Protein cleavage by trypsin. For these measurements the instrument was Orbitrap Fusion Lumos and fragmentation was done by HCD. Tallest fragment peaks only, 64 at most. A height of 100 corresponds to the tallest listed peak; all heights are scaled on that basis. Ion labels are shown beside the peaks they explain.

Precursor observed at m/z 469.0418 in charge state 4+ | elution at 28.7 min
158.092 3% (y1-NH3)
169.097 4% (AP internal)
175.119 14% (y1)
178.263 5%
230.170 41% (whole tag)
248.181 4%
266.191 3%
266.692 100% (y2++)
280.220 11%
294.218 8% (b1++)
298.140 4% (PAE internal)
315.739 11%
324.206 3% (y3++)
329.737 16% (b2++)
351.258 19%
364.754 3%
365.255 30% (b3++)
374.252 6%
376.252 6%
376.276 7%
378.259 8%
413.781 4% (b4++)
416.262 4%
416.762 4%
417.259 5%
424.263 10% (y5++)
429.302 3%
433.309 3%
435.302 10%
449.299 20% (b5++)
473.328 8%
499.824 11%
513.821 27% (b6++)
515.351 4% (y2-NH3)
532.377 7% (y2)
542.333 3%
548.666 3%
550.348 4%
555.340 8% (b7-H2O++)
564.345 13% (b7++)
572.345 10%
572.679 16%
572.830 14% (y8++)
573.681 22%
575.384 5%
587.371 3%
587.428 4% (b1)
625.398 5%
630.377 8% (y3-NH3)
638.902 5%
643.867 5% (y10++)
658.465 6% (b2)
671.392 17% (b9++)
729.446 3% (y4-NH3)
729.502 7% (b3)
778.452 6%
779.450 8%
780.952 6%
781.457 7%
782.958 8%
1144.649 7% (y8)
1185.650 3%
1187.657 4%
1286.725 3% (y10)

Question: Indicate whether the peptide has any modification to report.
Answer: Yes, namely a TMT 6/10/11-plex tag on the N-terminus, a TMT 6/10/11-plex tag on K1 and a TMT 6/10/11-plex tag on K10.

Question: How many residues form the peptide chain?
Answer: Peptide length = 11 residues.

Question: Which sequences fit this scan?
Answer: (tmt)-K(tmt)AAPAETVDK(tmt)R [99%]

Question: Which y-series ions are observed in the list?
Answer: y1, y2, y3, y5, y8 and y10.